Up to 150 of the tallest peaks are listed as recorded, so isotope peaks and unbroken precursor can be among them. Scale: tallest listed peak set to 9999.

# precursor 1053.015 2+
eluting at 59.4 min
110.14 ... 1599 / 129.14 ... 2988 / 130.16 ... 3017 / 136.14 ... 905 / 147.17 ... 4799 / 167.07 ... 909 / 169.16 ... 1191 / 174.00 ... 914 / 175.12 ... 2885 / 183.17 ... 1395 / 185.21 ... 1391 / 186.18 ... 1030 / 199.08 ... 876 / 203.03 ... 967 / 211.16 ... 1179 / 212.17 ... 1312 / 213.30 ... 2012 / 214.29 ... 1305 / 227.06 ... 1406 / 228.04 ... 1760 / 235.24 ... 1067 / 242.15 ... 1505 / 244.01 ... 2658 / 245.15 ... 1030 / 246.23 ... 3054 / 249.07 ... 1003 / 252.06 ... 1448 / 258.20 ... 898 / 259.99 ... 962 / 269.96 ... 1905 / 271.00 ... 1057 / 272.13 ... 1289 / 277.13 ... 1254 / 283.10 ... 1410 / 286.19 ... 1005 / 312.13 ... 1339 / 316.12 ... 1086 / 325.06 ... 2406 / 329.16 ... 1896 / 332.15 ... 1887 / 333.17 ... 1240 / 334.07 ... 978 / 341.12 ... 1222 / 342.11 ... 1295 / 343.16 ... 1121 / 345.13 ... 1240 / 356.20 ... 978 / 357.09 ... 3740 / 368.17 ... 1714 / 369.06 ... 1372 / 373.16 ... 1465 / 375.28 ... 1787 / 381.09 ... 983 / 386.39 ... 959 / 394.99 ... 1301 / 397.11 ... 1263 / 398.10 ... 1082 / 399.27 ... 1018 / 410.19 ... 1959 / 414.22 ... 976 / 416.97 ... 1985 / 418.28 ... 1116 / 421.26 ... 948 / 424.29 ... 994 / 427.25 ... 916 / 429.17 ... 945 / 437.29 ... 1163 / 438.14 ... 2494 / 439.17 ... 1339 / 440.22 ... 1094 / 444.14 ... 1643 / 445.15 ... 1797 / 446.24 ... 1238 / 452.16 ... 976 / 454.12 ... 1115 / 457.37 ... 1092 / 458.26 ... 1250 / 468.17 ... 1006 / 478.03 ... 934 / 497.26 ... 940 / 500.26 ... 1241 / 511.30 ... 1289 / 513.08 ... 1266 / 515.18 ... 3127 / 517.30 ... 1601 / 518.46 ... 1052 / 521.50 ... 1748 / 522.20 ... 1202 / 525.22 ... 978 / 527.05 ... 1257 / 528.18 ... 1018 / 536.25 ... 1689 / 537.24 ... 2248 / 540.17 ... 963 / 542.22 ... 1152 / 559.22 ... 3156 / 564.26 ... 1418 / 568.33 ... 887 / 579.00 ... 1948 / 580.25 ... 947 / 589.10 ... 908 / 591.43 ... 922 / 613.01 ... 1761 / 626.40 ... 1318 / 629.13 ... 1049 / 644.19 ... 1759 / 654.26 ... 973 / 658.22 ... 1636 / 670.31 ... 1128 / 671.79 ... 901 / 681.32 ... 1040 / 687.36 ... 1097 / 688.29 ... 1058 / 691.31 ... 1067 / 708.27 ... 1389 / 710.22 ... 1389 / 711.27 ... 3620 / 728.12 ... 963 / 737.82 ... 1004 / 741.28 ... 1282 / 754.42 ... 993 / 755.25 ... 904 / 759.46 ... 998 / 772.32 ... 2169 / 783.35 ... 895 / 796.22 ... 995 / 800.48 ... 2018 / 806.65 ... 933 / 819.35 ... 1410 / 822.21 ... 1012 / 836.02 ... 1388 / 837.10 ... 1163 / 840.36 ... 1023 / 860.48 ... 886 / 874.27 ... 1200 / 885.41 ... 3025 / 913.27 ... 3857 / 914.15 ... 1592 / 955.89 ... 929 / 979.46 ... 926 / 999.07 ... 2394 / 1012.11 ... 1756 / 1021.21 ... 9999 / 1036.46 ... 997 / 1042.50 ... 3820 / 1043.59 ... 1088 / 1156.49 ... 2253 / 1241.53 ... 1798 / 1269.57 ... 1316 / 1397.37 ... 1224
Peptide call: SAERDQLLENLQEGM[+15.9949]EVK - 99%
Formula: C86H145N25O34S
Intensity explained: 21%
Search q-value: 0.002
Observed mass: 2104.015 Da
Specificity: one end was not made by the enzyme
Peak annotations: 130.16 -> y1-NH3 | 147.17 -> y1 | 246.23 -> y2 | 259.99 -> a3 | 375.28 -> y3 | 427.25 -> b4-NH3 | 444.14 -> b4 | 522.20 -> y4 | 542.22 -> b5-NH3 | 559.22 -> b5 | 670.31 -> b6-NH3 | 687.36 -> b6 | 708.27 -> y6 | 772.32 -> a7 | 783.35 -> b7-NH3 | 800.48 -> b7 | 885.41 -> a8 | 913.27 -> b8 | 914.15 -> b8 isotope | 1042.50 -> b9 | 1043.59 -> b9 isotope | 1156.49 -> b10 | 1269.57 -> b11

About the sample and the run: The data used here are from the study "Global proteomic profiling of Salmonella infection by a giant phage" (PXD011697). Species: Salmonella phage SPN3US. The protease used was trypsin. Spectra from Orbitrap Fusion Lumos. Fragment masses are of low resolution, good to about 0.5 m/z.